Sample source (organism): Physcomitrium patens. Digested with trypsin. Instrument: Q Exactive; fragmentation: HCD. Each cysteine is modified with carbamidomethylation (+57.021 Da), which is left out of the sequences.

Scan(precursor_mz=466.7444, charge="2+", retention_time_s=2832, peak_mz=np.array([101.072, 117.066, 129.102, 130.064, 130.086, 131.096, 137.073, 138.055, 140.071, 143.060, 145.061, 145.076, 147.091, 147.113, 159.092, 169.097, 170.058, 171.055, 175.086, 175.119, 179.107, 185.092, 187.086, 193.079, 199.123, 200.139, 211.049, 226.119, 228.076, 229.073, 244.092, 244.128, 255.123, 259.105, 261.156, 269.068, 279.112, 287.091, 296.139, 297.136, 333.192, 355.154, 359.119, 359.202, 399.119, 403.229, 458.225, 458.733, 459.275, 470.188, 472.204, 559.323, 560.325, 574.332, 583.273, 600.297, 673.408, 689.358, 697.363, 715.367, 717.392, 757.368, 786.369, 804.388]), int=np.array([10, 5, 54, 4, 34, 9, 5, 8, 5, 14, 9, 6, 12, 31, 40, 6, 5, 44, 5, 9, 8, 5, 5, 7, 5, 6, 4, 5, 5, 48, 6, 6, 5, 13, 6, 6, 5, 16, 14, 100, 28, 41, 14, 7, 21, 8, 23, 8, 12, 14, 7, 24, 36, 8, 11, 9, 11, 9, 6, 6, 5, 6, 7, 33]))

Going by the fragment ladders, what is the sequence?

Neutral precursor mass: 931.474 Da, from m/z 466.7444 at charge 2+.

y series, read from the C-terminus, starting from water plus a proton (19.018):
y1 147.113: +128.095 = K
y2 333.192: +186.079 = W
y4 574.332: +241.140 = possibly L/I + Q (order not shown)
y5 689.358: +115.026 = D
y6 804.388: +115.030 = D
Intact peptide (MH+) less the final y ion: 128.09 = K

b series (read from the N-terminus; start 1.007, a proton):
b2 244.128: +243.121 = possibly D + K, or G + W, or R + S (order not shown)
b? 600.297: +356.169 = a gap, not read here
b? 786.369: +186.072 = W
MH+ less water exceeds the last b ion by 128.10, corresponding to K

Sequence with mass gaps: KDD<241.140>WK.

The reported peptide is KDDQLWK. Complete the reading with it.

The gap of 241.140 is QL, calculated 241.143.
Calculated mass 931.476 Da; observed 931.474 Da.

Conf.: firm
Peak identities:
129.102,y1-H2O
159.092,immonium W
130.086,y1-NH3
804.388,y6
147.113,y1
333.192,y2
458.225,precursor-NH3++
359.119,int. DDQ
470.188,b4-NH3
583.273,b5-NH3
600.297,b5
689.358,y5
574.332,y4
472.204,int. DDQL
786.369,b6
244.128,b2
226.119,b2-H2O